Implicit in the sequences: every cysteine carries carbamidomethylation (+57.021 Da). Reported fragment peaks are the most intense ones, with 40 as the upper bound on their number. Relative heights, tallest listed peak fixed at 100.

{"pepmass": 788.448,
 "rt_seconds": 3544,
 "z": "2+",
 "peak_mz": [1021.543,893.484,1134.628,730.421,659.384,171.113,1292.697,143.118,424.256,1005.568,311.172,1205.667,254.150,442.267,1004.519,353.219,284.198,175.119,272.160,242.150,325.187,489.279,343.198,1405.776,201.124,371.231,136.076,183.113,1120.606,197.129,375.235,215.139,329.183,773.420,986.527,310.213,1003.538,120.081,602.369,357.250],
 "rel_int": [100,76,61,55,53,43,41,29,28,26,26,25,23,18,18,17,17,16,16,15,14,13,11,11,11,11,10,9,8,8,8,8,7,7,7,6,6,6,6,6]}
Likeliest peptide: AVLSAIQYAGLNSLR, confident
Intensity explained: 83%; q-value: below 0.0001
Peak labels: 136.076: immonium Y, 143.118: a2, 171.113: b2, 175.119: y1, 183.113: int. LS-18, 201.124: int. LS, 242.150: int. IQ, 254.150: int. LSA-18, 272.160: int. LSA, 284.198: b3, 353.219: b4-18, 371.231: b4, 375.235: y3, 424.256: b5-18, 442.267: b5, 489.279: y4, 659.384: y6, 730.421: y7, 893.484: y8, 1003.538: y9-18, 1004.519: y9-17, 1021.543: y9, 1134.628: y10, 1205.667: y11, 1292.697: y12, 1405.776: y13

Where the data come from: Digest: trypsin. Precursor fragmentation: HCD.